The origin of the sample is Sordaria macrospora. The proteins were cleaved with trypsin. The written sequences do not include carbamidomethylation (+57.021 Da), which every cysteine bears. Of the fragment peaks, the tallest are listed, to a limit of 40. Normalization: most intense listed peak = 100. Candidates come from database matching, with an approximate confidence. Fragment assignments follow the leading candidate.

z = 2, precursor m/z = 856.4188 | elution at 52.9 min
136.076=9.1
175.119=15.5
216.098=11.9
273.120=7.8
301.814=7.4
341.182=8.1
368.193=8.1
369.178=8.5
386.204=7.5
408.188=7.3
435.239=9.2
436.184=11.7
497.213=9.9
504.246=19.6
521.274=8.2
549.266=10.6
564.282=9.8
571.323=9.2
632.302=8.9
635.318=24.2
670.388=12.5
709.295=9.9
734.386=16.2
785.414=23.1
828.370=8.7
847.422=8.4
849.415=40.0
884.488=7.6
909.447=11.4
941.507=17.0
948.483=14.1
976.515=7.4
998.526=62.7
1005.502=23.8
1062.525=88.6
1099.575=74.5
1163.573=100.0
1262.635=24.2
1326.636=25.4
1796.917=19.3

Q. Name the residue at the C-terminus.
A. R, that is, arginine.

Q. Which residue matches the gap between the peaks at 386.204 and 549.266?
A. Subtraction gives 163.062, which matches the residue mass of tyrosine (Y) (163.063).

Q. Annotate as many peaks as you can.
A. 175.119 (y1 +R) | 435.239 (y3 +LM[Oxidation]) | 564.282 (y4 +E) | 635.318 (y5 +A) | 734.386 (y6 +V) | 849.415 (y7 +D) | 948.483 (y8 +V) | 1005.502 (y9 +G) | 1062.525 (y10 +G) | 1163.573 (y11 +T) | 1326.636 (y12 +Y) | 386.204 (b4) | 549.266 (b5 +Y) | 571.323 (y5-CH4SO) | 670.388 (y6-CH4SO) | 785.414 (y7-CH4SO) | 884.488 (y8-CH4SO) | 941.507 (y9-CH4SO) | 998.526 (y10-CH4SO) | 1099.575 (y11-CH4SO) | 1262.635 (y12-CH4SO) | 368.193 (b4-H2O) | 369.178 (b4-NH3) | 632.302 (b6-H2O) | 521.274 (a5) | 847.422 (parent-H2O++) | 216.098 (int(TN)) | 273.120 (int(GTN)) | 436.184 (int(GTNY)) | 136.076 (imm Y)

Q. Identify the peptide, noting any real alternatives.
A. IGTNYTGGVDVAELM[Oxidation]R (almost certain)